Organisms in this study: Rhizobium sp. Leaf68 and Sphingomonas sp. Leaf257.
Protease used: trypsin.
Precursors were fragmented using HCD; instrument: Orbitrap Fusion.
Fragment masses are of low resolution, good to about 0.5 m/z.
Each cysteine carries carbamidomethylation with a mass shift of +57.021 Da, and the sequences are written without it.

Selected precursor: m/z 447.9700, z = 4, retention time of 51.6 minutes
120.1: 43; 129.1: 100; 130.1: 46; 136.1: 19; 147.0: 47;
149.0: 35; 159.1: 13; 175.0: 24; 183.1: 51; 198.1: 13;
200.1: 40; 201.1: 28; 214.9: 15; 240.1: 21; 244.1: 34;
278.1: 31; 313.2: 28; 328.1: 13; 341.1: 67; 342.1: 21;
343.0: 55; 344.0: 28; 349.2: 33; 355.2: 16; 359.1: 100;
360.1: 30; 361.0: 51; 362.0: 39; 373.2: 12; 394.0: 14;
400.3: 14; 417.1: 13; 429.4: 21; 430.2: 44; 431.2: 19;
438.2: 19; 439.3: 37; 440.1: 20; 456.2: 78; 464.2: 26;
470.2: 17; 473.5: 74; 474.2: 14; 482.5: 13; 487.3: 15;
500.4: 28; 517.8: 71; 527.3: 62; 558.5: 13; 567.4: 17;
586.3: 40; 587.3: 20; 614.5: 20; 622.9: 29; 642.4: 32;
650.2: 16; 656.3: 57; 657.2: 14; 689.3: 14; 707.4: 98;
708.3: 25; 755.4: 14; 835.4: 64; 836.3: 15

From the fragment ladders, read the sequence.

The neutral mass of the precursor (m/z 447.9700, 4+) is 1787.851 Da.

In the y series, reading runs from the C-terminus and begins at water plus a proton (19.018):
y1 147.0: +128.0 = K/Q
y2 278.1: +131.1 = M
y3 349.2: +71.1 = A
y4 464.2: +115.0 = D
y5 650.2: +186.0 = W
y6 707.4: +57.2 = G
y7 835.4: +128.0 = K/Q
Between the last y ion and the whole peptide (MH+): 953.5 = a gap of unknown composition

b ions read from the N-terminal end; the starting point is a proton (1.007):
b2 244.1: +243.1 = a gap that fits D + K/Q, or E + N, or G + W, or R + S (order open)
b3 359.1: +115.0 = D
b4 456.2: +97.1 = P
b5 527.3: +71.1 = A
b6 656.3: +129.0 = E
b7 755.4: +99.1 = V

Joining the ladders at b 755.4 and y 835.4: 199.1 = a gap that fits A + K/Q (order open)

Combined: [243.1]DPAEV[199.1](K/Q)GWDAM(K/Q). These steps give only the mass of each gap.

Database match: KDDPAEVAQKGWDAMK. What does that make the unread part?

243.1 Da is KD, whose residues add up to 243.122.
199.1 Da is AQ, whose residues add up to 199.096.
Whole peptide: calculated 1787.851 Da, measured 1787.851.

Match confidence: high
Ion assignments: y1-18 = 129.1; y1 = 147.0; imm(W) = 159.1; b2 = 244.1; y2 = 278.1; b3-18 = 341.1; y3 = 349.2; b3 = 359.1; b3 isotope = 360.1; b4-18 = 438.2; b4 = 456.2; y4 = 464.2; y8^2 = 482.5; y9^2 = 517.8; b5 = 527.3; y10-18^2 = 558.5; y10^2 = 567.4; y5 = 650.2; b6 = 656.3; b6 isotope = 657.2; y6-18 = 689.3; y6 = 707.4; y6 isotope = 708.3; b7 = 755.4; y7 = 835.4; y7 isotope = 836.3